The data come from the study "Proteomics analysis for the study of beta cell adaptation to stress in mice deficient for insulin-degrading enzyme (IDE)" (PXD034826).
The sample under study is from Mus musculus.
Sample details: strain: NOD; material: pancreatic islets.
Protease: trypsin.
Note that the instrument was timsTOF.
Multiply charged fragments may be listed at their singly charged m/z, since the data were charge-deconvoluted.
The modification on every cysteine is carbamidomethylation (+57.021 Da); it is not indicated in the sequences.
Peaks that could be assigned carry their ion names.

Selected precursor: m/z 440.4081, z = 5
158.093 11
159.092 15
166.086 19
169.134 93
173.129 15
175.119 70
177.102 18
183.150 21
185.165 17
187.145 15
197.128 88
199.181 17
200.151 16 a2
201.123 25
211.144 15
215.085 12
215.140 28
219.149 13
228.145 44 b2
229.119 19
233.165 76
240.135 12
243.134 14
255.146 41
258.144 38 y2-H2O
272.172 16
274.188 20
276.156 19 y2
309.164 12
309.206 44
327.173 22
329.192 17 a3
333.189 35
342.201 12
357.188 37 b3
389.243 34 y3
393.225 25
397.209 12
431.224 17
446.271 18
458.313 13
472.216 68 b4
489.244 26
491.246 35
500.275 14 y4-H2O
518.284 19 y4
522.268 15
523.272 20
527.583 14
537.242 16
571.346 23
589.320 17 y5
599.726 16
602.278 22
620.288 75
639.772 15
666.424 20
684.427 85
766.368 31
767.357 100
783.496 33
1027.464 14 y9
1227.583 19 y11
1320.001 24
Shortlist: {"RAEDQELESLSAIEAELEK, carrying a calcium ion in place of two protons (+37.947 Da) at an undetermined site": "90%"}
Organism: Mus musculus
Measured neutral mass: 2197.004 Da